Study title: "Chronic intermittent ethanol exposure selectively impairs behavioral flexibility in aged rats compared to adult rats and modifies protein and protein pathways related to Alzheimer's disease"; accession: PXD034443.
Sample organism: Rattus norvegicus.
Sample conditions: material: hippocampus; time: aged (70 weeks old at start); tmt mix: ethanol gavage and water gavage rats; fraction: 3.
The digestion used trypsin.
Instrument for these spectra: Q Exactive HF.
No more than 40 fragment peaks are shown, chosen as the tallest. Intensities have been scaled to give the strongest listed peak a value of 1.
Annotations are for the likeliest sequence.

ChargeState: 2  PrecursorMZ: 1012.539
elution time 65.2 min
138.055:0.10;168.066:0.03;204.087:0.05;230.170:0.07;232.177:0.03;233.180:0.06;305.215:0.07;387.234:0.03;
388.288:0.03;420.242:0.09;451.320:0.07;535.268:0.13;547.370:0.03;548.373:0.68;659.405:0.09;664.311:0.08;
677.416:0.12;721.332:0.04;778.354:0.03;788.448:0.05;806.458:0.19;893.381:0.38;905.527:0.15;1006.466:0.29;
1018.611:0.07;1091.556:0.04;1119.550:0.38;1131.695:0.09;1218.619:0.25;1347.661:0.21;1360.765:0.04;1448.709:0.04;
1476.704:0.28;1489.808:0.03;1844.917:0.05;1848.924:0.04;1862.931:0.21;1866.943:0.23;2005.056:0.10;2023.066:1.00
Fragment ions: 548.37 [y2] | 893.38 [b6] | 1119.55 [b8] | 1006.47 [b7] | 1476.70 [b11] | 1218.62 [b9] | 1347.66 [b10] | 806.46 [y4] | 905.53 [y5] | 535.27 [b2] | 677.42 [y3] | 659.41 [y3-H2O] | 1131.70 [y7] | 420.24 [b1] | 664.31 [b3] | 451.32 [y1] | 1018.61 [y6] | 305.22 [cleaved tag] | 788.45 [y4-H2O] | 1091.56 [a8] | 1448.71 [a11] | 721.33 [b4] | 1360.77 [y10] | 1489.81 [y11] | 778.35 [b5]
Suggested sequence: [TMTpro]-DDEGGDLLVEEPK[TMTpro]
Reliability: firm, 99%
Runners-up: n/a
Modified residues: a TMTpro tag on the N-terminus and a TMTpro tag on K13; Matched intensity: 65%; Bond coverage: 12 of 12; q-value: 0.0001; Order not shown by the fragments: none